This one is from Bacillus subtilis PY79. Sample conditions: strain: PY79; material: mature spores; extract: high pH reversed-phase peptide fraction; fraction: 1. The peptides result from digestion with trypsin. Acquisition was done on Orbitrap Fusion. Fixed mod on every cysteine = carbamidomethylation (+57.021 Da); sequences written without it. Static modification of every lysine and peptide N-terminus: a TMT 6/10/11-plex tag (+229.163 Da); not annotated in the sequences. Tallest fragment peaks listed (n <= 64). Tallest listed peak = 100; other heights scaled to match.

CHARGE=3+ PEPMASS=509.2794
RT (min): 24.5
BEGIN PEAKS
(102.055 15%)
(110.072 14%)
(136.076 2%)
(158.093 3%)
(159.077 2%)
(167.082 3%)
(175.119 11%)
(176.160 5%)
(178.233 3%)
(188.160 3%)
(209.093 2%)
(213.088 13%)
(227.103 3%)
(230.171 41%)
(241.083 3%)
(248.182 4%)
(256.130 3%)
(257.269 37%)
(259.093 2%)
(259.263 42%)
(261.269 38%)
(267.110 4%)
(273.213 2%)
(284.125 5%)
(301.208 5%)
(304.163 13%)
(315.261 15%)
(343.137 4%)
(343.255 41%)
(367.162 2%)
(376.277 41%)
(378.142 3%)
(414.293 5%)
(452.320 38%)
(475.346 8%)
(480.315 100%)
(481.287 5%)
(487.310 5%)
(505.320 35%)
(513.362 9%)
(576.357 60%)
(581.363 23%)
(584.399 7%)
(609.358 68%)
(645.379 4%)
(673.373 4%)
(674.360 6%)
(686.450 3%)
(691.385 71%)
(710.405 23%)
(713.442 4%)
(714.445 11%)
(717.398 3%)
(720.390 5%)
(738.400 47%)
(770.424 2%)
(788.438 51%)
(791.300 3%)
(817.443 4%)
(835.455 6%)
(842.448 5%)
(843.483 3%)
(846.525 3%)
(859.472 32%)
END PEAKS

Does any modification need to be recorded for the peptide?
Yes, this peptide carries deamidation on N6.

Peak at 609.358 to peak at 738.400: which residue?
Difference 129.042, in line with glutamate (E) (residue mass 129.043).

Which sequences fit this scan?
IHEEPN[Deamidated]AEK [almost certain, 99%]

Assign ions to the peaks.
  480.32 b2
  691.39 y4
  609.36 b3
  576.36 y3
  788.44 y5
  738.40 b4
  230.17 cleaved tag
  343.26 b1
  376.28 y1
  452.32 a2
  505.32 y2
  710.41 a4
  581.36 a3
  102.06 immonium E
  315.26 a1
  110.07 immonium H
  213.09 int. PN[Deamidated]
  835.46 b5
  674.36 y4-NH3
  487.31 y2-H2O
  284.13 int. PN[Deamidated]A
  720.39 b4-H2O
  267.11 int. HE
  817.44 b5-H2O
  673.37 y4-H2O
  227.10 int. EP
  241.08 int. EE-H2O
  770.42 y5-H2O
  259.09 int. EE
  209.09 int. EP-H2O

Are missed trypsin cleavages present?
The peptide contains none.

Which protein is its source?
Ribonuclease R (rnr, O32231), residues 474 to 482.